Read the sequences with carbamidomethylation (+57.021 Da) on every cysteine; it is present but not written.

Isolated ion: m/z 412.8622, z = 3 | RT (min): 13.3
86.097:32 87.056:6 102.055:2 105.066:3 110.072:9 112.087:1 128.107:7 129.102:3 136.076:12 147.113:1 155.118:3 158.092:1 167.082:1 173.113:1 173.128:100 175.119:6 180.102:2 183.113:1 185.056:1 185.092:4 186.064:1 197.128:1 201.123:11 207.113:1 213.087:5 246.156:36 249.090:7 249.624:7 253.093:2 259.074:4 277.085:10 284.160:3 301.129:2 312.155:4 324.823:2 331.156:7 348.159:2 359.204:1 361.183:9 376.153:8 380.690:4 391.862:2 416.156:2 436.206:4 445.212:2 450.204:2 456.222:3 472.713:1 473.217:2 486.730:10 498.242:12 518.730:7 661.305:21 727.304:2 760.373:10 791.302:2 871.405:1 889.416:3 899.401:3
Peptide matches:
- SIM(+15.99)EVYHDAR, probability 99%
Modifications: oxidation on M3; Calculated mass: 1235.5605 Da; Precursor error: +3.5 ppm; Backbone bonds with an ion: 8 of 9; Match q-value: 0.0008; Protein match: Pyrophosphate--fructose 6-phosphate 1-phosphotransferase (pfp, A3DCA6); Residues: 167-176; Species: Acetivibrio thermocellus
Fragment annotation: 86.097 Imm-L/I; 102.055 Imm-E; 110.072 Imm-H; 112.087 Imm-R-NH3; 136.076 Imm-Y; 158.092 y1-NH3; 173.128 a2; 175.119 y1; 183.113 b2-H2O; 201.123 b2; 246.156 y2; 249.090 int. M(+15.99)E-CO; 249.624 y4^2; 253.093 int. HD; 259.074 int. M(+15.99)E-H2O; 277.085 int. M(+15.99)E; 284.160 b3-CH4SO; 301.129 int. YH; 331.156 y5^2; 348.159 b3; 361.183 y3; 376.153 int. M(+15.99)EV; 380.690 y6^2; 416.156 int. YHD; 436.206 y7-H2O^2; 445.212 y7^2; 486.730 y8-CH4SO^2; 498.242 y4; 518.730 y8^2; 661.305 y5; 760.373 y6; 871.405 y7-H2O; 889.416 y7

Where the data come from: The enzyme used for digestion was trypsin. The mass spectrometer used was Q Exactive, with HCD as the fragmentation method.